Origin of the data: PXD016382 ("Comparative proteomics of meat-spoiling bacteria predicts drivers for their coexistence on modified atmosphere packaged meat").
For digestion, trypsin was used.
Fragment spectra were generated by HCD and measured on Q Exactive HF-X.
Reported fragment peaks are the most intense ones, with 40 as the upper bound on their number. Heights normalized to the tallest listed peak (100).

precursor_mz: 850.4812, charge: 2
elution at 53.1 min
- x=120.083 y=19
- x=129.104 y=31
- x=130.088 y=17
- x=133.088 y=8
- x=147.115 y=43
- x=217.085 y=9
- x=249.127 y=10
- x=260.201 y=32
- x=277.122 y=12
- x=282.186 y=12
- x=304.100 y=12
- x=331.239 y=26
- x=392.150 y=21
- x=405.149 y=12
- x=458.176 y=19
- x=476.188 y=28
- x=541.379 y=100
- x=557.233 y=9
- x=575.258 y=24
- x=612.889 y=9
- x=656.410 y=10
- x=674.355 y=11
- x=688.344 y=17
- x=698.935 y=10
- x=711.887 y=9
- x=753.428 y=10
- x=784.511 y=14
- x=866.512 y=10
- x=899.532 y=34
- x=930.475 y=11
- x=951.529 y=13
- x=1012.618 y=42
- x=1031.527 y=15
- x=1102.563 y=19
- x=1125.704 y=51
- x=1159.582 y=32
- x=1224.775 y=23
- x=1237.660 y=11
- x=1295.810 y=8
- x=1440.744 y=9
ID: GMDTAVLIDKDPLALK
Confidence: very strong
Modified residues: none | Calculated mass: 1698.9226 Da | Share of listed intensity explained: 76% | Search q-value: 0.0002 | Protein: 16S rRNA (Guanine(966)-N(2))-methyltransferase RsmD (rsmD, A0AAW8R9F4) | Location: 63-78 | Precursor neutral mass: 1698.948 Da
Identified fragments: y1-H2O 129.104 | y1-NH3 130.088 | y1 147.115 | internal DT 217.085 | y2 260.201 | internal PLA 282.186 | b3 304.100 | y3 331.239 | b4 405.149 | b5-H2O 458.176 | b5 476.188 | y5 541.379 | b6 575.258 | y11++ 612.889 | y6 656.410 | b7 688.344 | y13++ 698.935 | y7 784.511 | y8 899.532 | y9 1012.618 | y10 1125.704 | b11 1159.582 | y11 1224.775 | y12 1295.810